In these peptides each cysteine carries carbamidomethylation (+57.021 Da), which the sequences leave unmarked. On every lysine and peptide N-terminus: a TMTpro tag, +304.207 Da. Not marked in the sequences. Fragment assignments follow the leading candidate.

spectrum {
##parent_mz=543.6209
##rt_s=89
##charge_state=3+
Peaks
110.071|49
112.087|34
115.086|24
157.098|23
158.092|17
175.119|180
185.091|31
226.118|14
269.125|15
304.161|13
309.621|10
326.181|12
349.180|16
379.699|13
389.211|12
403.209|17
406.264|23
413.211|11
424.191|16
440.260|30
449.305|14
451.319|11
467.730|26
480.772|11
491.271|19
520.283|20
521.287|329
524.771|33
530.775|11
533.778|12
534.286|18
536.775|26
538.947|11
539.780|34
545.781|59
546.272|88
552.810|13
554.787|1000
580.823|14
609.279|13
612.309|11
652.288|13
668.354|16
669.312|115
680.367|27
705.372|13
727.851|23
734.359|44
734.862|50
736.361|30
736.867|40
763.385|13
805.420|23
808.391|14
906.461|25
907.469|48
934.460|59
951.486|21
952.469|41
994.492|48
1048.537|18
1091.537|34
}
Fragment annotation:
| m/z | ion |
|---|---|
| 175.12 | y1 +R |
| 304.16 | y2 +E |
| 669.31 | y5 +PMH |
| 413.21 | y6++ +R |
| 554.79 | y9++ +PSV |
| 406.26 | b1 +T |
| 521.29 | b2 +D |
| 705.37 | b4 +PS |
| 480.77 | b6++ +VR |
| 158.09 | y1-NH3 |
| 424.19 | y3-NH3 |
| 652.29 | y5-NH3 |
| 808.39 | y6-NH3 |
| 994.49 | y8-NH3 |
| 1091.54 | y9-NH3 |
| 545.78 | y9-H2O++ |
| 546.27 | y9-NH3++ |
| 157.10 | int(PS-CO) |
| 185.09 | int(PS) |
| 440.26 | int(PSVR) |
| 668.35 | int(PSVRPM) |
| 110.07 | imm(H) |
| 112.09 | imm(R-NH3) |
Candidates, best first:
1. TDPSVRPMHER (firm, 99%)
Modified residues: only the fixed ones; Molecular formula: C62[13C]7H114N20[15N]2O21S; Matched intensity: 71%; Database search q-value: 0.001; Protein match: OCIA domain-containing protein 1 (OCIAD1, Q9NX40); Protein's organism: Homo sapiens; Measured neutral mass: 1627.841 Da

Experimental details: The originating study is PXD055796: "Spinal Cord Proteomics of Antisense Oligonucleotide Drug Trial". Sample organism: Homo sapiens. Recorded for this sample: run type: fraction series; material: spinal cord tissue; extract: high-pH reversed-phase peptide fraction; fraction: 54. Protease: trypsin. Precursors were fragmented using HCD; instrument: Orbitrap Astral.